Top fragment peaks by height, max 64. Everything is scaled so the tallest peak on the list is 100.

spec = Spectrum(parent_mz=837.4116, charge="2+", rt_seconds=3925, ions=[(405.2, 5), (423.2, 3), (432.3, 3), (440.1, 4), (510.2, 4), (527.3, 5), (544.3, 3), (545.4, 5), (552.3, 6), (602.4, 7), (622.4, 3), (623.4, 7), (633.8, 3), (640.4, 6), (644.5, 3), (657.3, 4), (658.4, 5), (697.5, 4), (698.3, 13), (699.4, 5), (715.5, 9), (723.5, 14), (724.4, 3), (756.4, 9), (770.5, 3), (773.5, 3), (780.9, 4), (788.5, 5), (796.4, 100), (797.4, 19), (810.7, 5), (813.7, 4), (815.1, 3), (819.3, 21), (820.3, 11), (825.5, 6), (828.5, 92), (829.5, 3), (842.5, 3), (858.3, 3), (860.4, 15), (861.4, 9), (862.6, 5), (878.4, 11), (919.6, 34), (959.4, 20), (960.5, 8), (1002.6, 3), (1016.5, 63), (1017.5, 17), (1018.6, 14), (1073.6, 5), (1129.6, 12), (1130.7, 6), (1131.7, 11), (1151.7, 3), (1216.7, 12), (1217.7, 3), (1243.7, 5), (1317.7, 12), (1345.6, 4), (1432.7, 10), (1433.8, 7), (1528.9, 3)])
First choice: QLSESLGYPFFTER, probability 99%
Mods: none | Error: -0.6 ppm | Explained intensity: 65% | Bonds covered: 10 of 13 | Order taken from the database: P9-F10, T12-R14
Ion assignments:
ion	m/z
y3	405.2
b5-H2O	527.3
b5	545.4
y4	552.3
b6-H2O	640.4
b6	658.4
b7-H2O	697.5
b7-NH3	698.3
b7	715.5
y13++	773.5
y6	796.4
y6 isotope	797.4
prec-H2O++	828.5
b8-H2O	860.4
b8	878.4
y7	959.4
y7 isotope	960.5
y8	1016.5
y8 isotope	1017.5
y9	1129.6
y9 isotope	1130.7
y10	1216.7
y10 isotope	1217.7
y11	1345.6
y12	1432.7
y12 isotope	1433.8

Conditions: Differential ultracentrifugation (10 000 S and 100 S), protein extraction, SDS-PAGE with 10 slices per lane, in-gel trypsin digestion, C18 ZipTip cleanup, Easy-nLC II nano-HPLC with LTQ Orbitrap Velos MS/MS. Sample conditions: run type: fraction series; organism: Methanosaeta and Candidatus Velamenicoccus archaeovorus (enrichment culture); material: cells; medium: methanogenic medium with limonene as carbon source; extract: 10 000 S pellet (10kS cells); fraction: gel slice 01. The enzyme used for digestion was trypsin. The mass spectrometer used was LTQ Orbitrap Velos, with CID as the fragmentation method. Fragment masses are of low resolution, good to about 0.5 m/z.